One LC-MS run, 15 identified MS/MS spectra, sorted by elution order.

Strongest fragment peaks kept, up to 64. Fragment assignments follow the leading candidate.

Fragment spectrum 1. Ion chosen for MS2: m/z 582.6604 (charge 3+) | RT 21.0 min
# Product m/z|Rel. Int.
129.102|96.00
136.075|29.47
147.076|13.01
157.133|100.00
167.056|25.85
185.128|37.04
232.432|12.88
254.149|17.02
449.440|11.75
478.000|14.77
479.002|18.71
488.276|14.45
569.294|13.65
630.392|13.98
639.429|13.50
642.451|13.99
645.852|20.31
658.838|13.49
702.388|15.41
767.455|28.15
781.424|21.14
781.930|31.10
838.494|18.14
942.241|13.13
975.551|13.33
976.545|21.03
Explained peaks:
630.392	y5
767.455	y6 +H
838.494	y7 +A
975.551	y8 +H
488.276	y8++
645.852	y11++ +SDL
702.388	y12++ +L
781.424	y14++ +SA
185.128	b2 +AL
254.149	b3-H2O
157.133	a2
781.930	y14++ isotope
Possible peptides:
- ALSALSDLHAHKLRVD (90%)
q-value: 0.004
Residues whose order the peaks leave open: A1-L2, S3-A4, S6-L8, K12-D16

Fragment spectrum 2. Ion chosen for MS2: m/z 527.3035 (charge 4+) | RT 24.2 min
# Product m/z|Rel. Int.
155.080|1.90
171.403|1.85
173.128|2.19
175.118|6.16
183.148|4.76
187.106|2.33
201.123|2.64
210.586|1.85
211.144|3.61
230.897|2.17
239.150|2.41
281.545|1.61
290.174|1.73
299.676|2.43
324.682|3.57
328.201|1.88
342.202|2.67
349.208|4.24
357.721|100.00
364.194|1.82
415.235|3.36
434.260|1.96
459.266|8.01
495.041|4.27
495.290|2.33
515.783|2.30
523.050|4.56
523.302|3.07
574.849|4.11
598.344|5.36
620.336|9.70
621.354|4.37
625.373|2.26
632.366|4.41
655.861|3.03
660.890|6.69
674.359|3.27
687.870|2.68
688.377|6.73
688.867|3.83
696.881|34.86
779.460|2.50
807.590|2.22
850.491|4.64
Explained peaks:
175.118	y1 +R
459.266	y4 +GNL
357.721	y6++ +VR
415.235	y7++ +D
620.336	y11++
655.861	y12++ +A
495.041	y17++++
342.202	b5++
434.260	b7++ +LA
574.849	b10++ +PLA
696.881	b12++ +ED
598.344	y5-NH3
299.676	y5-NH3++
349.208	y6-NH3++
850.491	b7-NH3
687.870	b12-H2O++
523.050	parent-NH3++++
183.148	internal PL-CO
211.144	internal PL
495.290	y17++++ isotope
523.302	parent-NH3++++ isotope
Possible peptides:
- ELRQRLAPLAEDVRGNLR (90%)
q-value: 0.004
Residues whose order the peaks leave open: L2-R5, P8-A10, V13-R14, G15-L17

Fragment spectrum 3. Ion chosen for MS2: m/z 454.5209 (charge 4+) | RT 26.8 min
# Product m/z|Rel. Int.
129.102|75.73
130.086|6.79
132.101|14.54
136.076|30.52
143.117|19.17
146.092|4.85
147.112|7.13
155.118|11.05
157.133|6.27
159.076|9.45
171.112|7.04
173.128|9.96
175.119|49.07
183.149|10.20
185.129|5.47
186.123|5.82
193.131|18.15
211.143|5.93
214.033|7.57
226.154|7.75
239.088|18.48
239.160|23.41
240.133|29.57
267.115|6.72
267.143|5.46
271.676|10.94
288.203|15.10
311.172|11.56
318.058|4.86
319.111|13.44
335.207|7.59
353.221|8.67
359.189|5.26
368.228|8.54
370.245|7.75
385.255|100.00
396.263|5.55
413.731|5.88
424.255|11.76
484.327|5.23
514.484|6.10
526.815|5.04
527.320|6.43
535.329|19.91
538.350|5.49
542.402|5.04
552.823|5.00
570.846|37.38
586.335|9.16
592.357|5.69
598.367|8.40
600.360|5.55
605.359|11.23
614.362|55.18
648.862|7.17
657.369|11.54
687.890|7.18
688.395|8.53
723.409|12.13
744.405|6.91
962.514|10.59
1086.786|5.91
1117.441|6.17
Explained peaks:
175.119	y1 +R
288.203	y2 +L
385.255	y3 +P
193.131	y3++
484.327	y4 +V
598.367	y5 +N
535.329	y9++
570.846	y10++ +A
614.362	y11++ +S
687.890	y12++ +F
723.409	y13++ +A
370.245	b3 +QKI
368.228	y3-NH3
526.815	y9-NH3++
605.359	y11-H2O++
240.133	b2-NH3
353.221	b3-NH3
424.255	b4-NH3
657.369	b6-H2O
157.133	internal IA-CO
159.076	internal SA
183.149	internal PL-CO
185.129	internal IA
211.143	internal PL
311.172	internal NVP
527.320	y9-NH3++ isotope
688.395	y12++ isotope
Possible peptides:
- QKIAFSATRTINVPLR (99%)
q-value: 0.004
Residues whose order the peaks leave open: Q1-I3, T8-I11

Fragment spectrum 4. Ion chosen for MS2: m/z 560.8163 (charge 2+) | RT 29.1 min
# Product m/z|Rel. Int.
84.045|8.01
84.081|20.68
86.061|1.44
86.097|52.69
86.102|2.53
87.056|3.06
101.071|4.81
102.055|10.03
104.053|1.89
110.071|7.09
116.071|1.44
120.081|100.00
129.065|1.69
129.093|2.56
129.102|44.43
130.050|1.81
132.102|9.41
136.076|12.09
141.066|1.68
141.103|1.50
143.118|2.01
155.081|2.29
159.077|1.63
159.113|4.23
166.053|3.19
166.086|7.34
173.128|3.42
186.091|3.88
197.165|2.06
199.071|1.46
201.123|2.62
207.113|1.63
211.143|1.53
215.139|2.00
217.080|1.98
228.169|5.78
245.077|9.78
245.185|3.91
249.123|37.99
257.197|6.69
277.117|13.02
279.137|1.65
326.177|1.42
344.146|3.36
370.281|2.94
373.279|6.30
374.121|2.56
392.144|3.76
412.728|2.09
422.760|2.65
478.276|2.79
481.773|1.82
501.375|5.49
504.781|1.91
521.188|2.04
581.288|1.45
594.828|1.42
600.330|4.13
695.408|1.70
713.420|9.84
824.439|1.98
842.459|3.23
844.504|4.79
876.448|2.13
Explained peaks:
132.102	y1 +L
245.185	y2 +L
373.279	y3 +K
501.375	y4 +K
844.504	y7 +DEV
422.760	y7++
277.117	b2 +FE
392.144	b3 +D
521.188	b4 +E
876.448	b7 +VKK
478.276	y8-H2O++
249.123	a2
217.080	internal ED-CO
228.169	internal VK
245.077	internal ED
257.197	internal KK
344.146	internal DEV
370.281	internal KKL
374.121	internal EDE
84.045	imm E-H2O
84.081	imm K-NH3
86.097	imm L/I
102.055	imm E
120.081	imm F
Possible peptides:
- FEDEVKKLL (99%)
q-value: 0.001
Residues whose order the peaks leave open: F1-E2

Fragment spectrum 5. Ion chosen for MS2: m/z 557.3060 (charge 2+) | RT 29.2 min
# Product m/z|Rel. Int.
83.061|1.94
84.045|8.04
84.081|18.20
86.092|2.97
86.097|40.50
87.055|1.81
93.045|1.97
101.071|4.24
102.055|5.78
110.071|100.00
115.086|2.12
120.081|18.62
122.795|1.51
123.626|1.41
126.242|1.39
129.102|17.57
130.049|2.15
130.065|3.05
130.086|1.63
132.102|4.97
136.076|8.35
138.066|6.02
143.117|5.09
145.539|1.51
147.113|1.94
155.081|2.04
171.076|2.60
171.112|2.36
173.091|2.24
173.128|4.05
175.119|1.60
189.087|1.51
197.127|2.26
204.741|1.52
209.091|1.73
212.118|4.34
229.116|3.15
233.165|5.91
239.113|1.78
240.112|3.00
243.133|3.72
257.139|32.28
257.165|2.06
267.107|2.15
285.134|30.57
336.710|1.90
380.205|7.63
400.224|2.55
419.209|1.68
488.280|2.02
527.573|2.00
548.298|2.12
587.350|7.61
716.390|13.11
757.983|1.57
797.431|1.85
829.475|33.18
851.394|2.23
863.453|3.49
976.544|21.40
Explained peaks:
132.102	y1 +L
488.280	y4 +ARE
587.350	y5 +V
716.390	y6 +E
829.475	y7 +L
976.544	y8 +F
285.134	b2 +HF
243.133	y2-H2O
380.205	b3-H2O
257.139	a2
548.298	parent-H2O++
143.117	internal VA-CO
171.112	internal VA
229.116	internal EV
84.045	imm E-H2O
86.097	imm L/I
102.055	imm E
110.071	imm H
120.081	imm F
Possible peptides:
- HFLEVAREL (99%)
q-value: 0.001
Residues whose order the peaks leave open: A6-E8

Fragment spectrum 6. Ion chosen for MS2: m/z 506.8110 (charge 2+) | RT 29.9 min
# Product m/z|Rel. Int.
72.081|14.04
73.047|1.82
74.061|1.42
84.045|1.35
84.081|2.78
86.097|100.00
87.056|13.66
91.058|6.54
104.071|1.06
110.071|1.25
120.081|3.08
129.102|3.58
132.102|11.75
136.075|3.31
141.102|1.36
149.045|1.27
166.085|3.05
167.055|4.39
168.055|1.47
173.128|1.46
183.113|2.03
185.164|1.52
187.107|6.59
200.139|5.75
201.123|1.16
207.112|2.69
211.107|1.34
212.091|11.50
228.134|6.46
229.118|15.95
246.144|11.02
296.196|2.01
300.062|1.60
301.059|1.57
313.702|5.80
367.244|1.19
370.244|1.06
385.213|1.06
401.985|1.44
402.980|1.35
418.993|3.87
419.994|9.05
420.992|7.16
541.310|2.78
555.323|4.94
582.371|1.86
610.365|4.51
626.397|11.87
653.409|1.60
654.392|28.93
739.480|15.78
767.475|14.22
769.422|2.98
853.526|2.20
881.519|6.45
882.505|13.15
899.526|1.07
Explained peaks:
132.102	y1 +I
246.144	y2 +N
899.526	y8
367.244	b3 +LPR
555.323	b5 +ST
654.392	b6 +V
767.475	b7 +I
881.519	b8 +N
228.134	y2-H2O
229.118	y2-NH3
882.505	y8-NH3
626.397	a6
739.480	a7
853.526	a8
173.128	internal TV-CO
183.113	internal TV-H2O
201.123	internal TV
541.310	internal PRSTV
72.081	imm V
74.061	imm T
86.097	imm L/I
87.056	imm N
Possible peptides:
- LPRSTVINI (99%)
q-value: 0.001
Residues whose order the peaks leave open: P2-R3, S4-T5

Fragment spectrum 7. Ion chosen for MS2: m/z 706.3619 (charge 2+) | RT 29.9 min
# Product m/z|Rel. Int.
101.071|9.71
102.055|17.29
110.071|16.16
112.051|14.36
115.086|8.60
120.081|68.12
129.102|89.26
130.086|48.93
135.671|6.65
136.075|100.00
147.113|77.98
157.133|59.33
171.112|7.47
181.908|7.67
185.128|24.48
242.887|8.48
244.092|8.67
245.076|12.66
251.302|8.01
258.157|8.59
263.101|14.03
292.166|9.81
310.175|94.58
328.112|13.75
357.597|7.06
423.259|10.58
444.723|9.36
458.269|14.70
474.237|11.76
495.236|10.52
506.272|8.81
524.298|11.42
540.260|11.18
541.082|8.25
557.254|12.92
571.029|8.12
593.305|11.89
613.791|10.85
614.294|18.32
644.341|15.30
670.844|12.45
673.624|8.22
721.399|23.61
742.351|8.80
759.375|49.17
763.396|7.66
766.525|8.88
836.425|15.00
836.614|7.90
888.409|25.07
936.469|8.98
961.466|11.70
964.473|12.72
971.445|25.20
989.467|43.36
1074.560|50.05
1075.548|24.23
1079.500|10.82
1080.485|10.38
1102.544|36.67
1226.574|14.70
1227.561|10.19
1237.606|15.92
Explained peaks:
147.113	y1 +K
310.175	y2 +Y
423.259	y3 +L
524.298	y4 +T
258.157	b2 +RT
458.269	b4 +SI
644.341	b5 +W
759.375	b6 +D
888.409	b7 +E
444.723	b7++
989.467	b8 +T
495.236	b8++
1102.544	b9 +L
129.102	y1-H2O
130.086	y1-NH3
292.166	y2-H2O
1237.606	y10-H2O
742.351	b6-NH3
971.445	b8-H2O
961.466	a8
1074.560	a9
245.076	internal DE
102.055	imm E
136.075	imm Y
Possible peptides:
- RTSIWDETLYK (99%)
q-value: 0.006
Residues whose order the peaks leave open: R1-T2, S3-I4

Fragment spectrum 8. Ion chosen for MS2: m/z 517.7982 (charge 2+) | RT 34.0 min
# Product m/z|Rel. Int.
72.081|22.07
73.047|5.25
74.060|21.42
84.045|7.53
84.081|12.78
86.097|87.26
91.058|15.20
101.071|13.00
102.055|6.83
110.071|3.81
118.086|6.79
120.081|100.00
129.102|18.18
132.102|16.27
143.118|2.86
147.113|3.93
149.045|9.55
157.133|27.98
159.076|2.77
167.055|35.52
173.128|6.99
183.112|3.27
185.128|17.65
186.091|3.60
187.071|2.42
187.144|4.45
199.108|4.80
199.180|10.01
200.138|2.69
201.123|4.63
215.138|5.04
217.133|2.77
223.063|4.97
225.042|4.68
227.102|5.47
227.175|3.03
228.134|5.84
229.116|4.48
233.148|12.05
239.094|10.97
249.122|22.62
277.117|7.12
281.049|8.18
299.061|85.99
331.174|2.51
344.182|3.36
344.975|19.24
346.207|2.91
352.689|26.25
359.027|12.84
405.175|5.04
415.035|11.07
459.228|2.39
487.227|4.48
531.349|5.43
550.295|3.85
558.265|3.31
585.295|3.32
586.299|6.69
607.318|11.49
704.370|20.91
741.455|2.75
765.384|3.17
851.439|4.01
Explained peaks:
132.102	y1 +L
233.148	y2 +T
531.349	y5 +KGI
277.117	b2 +FE
405.175	b3 +Q
215.138	y2-H2O
741.455	y7-NH3
249.122	a2
72.081	imm V
74.060	imm T
84.045	imm E-H2O
84.081	imm K-NH3
86.097	imm L/I
101.071	imm Q
102.055	imm E
120.081	imm F
Possible peptides:
- FEQVKGITL (99%)
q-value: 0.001
Residues whose order the peaks leave open: F1-E2, K5-I7

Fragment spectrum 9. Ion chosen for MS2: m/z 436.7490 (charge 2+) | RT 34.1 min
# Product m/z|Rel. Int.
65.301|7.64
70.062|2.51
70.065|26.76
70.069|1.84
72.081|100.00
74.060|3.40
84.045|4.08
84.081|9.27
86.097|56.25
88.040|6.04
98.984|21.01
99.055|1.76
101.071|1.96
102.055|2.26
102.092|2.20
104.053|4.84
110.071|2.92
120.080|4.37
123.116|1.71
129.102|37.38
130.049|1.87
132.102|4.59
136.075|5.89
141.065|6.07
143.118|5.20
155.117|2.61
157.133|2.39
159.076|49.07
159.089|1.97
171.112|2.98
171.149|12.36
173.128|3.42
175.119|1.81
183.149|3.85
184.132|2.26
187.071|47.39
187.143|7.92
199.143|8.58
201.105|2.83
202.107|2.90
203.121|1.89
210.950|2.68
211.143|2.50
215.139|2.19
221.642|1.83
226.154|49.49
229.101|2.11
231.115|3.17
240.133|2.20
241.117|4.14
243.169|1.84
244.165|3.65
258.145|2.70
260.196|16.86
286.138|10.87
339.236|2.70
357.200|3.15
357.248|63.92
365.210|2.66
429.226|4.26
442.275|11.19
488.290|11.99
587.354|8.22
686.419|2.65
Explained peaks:
132.102	y1 +I
260.196	y2 +K
357.248	y3 +P
488.290	y4 +M
587.354	y5 +V
686.419	y6 +V
187.071	b2 +DA
286.138	b3 +V
243.169	y2-NH3
339.236	y3-H2O
88.040	a1
159.076	a2
258.145	a3
143.118	internal AV-CO
171.112	internal AV
171.149	internal VV-CO
199.143	internal VV
201.105	internal MP-CO
203.121	internal VM-CO
226.154	internal PK
229.101	internal MP
231.115	internal VM
70.065	imm P
72.081	imm V
84.081	imm K-NH3
86.097	imm L/I
104.053	imm M
Possible peptides:
- DAVVMPKI (99%)
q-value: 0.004
Residues whose order the peaks leave open: D1-A2

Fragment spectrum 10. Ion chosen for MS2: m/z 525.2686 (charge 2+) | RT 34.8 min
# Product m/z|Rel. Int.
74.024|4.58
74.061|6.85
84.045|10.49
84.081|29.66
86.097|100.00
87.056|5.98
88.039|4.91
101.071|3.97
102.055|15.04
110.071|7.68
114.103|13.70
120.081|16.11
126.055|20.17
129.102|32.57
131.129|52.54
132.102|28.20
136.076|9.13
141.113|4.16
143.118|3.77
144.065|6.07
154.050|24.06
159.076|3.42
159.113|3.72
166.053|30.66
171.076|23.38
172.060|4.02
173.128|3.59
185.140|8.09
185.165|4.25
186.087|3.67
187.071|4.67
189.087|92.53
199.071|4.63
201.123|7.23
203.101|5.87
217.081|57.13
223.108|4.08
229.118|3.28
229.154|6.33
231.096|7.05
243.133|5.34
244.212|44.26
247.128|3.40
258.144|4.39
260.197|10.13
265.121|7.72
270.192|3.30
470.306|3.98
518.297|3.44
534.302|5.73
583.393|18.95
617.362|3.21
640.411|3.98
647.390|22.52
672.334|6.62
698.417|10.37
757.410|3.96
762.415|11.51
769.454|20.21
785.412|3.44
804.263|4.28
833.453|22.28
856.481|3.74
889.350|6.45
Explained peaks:
166.053	y1 +M[Oxidation]
265.121	y2 +V
534.302	y4 +RI
647.390	y5 +L
762.415	y6 +D
833.453	y7 +A
217.081	b2 +SE
672.334	b6
785.412	b7 +I
201.123	y2-CH4SO
470.306	y4-CH4SO
583.393	y5-CH4SO
698.417	y6-CH4SO
769.454	y7-CH4SO
199.071	b2-H2O
189.087	a2
159.076	internal AD-CO
187.071	internal AD
229.118	internal DL
270.192	internal LR
84.045	imm E-H2O
86.097	imm L/I
88.039	imm D
102.055	imm E
Possible peptides:
- SEADLRIVM[Oxidation] (99%)
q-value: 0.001
Residues whose order the peaks leave open: S1-E2

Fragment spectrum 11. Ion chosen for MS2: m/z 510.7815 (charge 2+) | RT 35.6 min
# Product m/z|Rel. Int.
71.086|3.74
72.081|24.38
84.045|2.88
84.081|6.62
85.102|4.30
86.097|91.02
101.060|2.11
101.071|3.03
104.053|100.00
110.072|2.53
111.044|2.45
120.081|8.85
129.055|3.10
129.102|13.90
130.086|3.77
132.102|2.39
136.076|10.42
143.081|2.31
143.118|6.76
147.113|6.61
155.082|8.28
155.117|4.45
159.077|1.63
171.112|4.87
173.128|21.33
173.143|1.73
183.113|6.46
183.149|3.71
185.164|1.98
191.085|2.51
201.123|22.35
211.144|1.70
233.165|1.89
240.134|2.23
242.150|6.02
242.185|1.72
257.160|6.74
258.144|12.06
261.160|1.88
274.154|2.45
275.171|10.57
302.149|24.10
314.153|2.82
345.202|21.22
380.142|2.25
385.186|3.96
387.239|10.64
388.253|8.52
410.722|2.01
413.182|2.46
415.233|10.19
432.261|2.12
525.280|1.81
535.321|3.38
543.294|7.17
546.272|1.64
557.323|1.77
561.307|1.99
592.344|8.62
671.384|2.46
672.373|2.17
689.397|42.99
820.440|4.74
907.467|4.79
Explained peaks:
147.113	y1 +K
275.171	y2 +Q
388.253	y3 +I
535.321	y4 +F
592.344	y5 +G
689.397	y6 +P
345.202	y6++
820.440	y7 +M
410.722	y7++
907.467	y8 +S
201.123	b2 +LS
129.102	y1-H2O
130.086	y1-NH3
257.160	y2-H2O
258.144	y2-NH3
672.373	y6-NH3
183.113	b2-H2O
314.153	b3-H2O
173.128	a2
155.082	internal PG
233.165	internal FI-CO
242.150	internal IQ
261.160	internal FI
302.149	internal PGF
415.233	internal PGFI
543.294	internal PGFIQ
84.045	imm Q-NH3
84.081	imm K-NH3
86.097	imm L/I
101.071	imm Q
104.053	imm M
120.081	imm F
Possible peptides:
- LSMPGFIQK (99%)
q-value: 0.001
Residues whose order the peaks leave open: none

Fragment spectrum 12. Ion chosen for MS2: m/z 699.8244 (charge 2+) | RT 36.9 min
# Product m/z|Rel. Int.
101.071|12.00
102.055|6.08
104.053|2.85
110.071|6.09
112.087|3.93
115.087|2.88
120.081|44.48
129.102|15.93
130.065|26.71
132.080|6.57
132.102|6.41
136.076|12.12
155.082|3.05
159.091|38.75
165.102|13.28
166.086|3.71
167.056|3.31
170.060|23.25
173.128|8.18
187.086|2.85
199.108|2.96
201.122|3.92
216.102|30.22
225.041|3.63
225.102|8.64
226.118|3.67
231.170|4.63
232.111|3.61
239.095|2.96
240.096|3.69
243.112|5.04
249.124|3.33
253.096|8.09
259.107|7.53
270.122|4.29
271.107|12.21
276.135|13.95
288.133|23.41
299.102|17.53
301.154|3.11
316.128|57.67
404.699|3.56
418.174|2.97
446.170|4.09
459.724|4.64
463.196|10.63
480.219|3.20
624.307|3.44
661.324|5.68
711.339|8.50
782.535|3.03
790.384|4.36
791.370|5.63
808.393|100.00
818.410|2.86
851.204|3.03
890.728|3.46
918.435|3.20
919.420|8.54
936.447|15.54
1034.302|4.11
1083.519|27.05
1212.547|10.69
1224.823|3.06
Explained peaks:
166.086	y1 +F
624.307	y5
711.339	y6 +S
808.393	y7 +P
404.699	y7++
936.447	y8 +Q
1083.519	y9 +F
316.128	b2 +WE
463.196	b3 +F
790.384	y7-H2O
791.370	y7-NH3
918.435	y8-H2O
919.420	y8-NH3
459.724	y8-H2O++
288.133	a2
226.118	internal QP
276.135	internal FQ
101.071	imm Q
102.055	imm E
112.087	imm R-NH3
120.081	imm F
159.091	imm W
Possible peptides:
- WEFQPSNRTSF (99%)
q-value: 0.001
Residues whose order the peaks leave open: W1-E2, N7-S10

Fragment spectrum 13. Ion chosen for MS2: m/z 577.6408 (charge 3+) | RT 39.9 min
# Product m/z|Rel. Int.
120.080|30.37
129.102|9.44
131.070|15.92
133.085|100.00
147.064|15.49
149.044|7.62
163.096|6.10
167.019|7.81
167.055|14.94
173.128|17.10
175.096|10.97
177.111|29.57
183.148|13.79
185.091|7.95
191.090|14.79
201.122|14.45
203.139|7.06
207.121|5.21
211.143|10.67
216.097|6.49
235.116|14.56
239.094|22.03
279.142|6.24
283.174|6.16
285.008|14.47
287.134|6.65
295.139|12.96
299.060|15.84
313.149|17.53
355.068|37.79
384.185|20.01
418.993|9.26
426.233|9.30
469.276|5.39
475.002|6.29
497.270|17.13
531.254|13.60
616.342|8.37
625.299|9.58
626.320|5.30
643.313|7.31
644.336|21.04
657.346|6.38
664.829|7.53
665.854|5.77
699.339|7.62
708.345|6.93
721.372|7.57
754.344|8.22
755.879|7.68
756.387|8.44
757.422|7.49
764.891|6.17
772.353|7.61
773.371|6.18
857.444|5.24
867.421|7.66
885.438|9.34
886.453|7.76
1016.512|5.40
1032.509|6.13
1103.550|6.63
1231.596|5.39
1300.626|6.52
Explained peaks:
203.139	y2 +IA
211.143	b2 +IP
426.233	b4 +SQ
497.270	b5 +A
644.336	b6 +F
757.422	b7 +L
657.346	b12++
721.372	b13++ +Q
764.891	b14++ +S
626.320	b6-H2O
755.879	b14-H2O++
183.148	a2
469.276	a5
616.342	a6
287.134	internal SQA
295.139	internal PSQ-H2O
313.149	internal PSQ
384.185	internal PSQA
531.254	internal PSQAF
120.080	imm F
756.387	b14-H2O++ isotope
Possible peptides:
- IPSQAFLEAERAQSIA (99%)
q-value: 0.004
Residues whose order the peaks leave open: I1-P2, S3-Q4, E8-A12, I15-A16

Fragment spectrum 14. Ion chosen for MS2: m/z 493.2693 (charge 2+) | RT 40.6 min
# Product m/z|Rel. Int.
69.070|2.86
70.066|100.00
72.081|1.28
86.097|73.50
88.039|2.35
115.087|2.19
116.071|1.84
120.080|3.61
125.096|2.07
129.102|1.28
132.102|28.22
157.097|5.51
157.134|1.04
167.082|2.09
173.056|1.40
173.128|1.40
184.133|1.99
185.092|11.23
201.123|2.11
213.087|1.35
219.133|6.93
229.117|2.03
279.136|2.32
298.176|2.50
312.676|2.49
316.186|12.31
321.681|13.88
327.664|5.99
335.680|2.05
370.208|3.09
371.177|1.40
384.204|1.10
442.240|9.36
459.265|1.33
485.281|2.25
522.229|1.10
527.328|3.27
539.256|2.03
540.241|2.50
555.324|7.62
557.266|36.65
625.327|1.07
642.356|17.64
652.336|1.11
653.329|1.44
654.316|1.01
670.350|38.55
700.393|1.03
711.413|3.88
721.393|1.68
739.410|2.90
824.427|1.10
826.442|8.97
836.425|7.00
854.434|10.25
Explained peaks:
132.102	y1 +I
219.133	y2 +S
316.186	y3 +P
700.393	y6 +RDL
173.056	b2 +DG
442.240	b4 +LR
557.266	b5 +D
279.136	b5++
670.350	b6 +L
335.680	b6++
384.204	b7++ +P
854.434	b8 +S
201.123	y2-H2O
298.176	y3-H2O
539.256	b5-H2O
540.241	b5-NH3
652.336	b6-H2O
653.329	b6-NH3
836.425	b8-H2O
88.039	a1
642.356	a6
826.442	a8
157.097	internal PS-CO
167.082	internal PS-H2O
185.092	internal PS
229.117	internal DL
70.066	imm P
86.097	imm L/I
Possible peptides:
- DGLRDLPSI (99%)
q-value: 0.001
Residues whose order the peaks leave open: D1-G2

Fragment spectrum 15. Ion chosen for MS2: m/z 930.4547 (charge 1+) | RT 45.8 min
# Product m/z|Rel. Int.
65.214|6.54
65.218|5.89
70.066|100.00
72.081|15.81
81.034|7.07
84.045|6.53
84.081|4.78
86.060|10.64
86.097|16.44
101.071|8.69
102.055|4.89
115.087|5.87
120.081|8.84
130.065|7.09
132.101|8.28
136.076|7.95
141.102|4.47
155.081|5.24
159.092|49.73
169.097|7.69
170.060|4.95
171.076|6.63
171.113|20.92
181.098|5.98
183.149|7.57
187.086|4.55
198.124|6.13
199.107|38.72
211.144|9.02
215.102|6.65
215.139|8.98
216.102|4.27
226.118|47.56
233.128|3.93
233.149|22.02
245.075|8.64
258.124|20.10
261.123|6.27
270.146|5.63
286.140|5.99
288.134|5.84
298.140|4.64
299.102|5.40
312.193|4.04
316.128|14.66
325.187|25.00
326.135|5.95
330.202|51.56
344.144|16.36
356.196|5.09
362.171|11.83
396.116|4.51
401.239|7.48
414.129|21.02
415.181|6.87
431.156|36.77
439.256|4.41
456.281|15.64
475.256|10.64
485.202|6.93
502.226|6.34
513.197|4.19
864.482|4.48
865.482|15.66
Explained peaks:
132.101	y1 +L
233.149	y2 +T
330.202	y3 +P
401.239	y4 +A
316.128	b2 +WE
431.156	b3 +D
215.139	y2-H2O
312.193	y3-H2O
288.134	a2
270.146	internal APT
286.140	internal DVA
326.135	internal EDV-H2O
344.144	internal EDV
415.181	internal EDVA
70.066	imm P
72.081	imm V
84.045	imm E-H2O
86.097	imm L/I
102.055	imm E
159.092	imm W
Possible peptides:
- WEDVAPTL (99%)
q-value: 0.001
Residues whose order the peaks leave open: W1-E2

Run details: Source organism: Homo sapiens. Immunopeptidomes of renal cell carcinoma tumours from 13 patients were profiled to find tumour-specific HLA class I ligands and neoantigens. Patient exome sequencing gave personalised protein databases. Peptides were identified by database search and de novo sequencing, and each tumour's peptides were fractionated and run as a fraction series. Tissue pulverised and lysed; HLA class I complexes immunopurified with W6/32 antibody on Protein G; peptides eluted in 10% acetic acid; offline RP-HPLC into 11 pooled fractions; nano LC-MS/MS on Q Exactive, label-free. Sample details: material: kidney tumour tissue; clinical group: renal cell carcinoma; extract: HLA class I immunopeptides (W6/32 immunoprecipitation); fraction: 4. Proteolytic digestion was not part of the sample preparation. The data come from Q Exactive HF.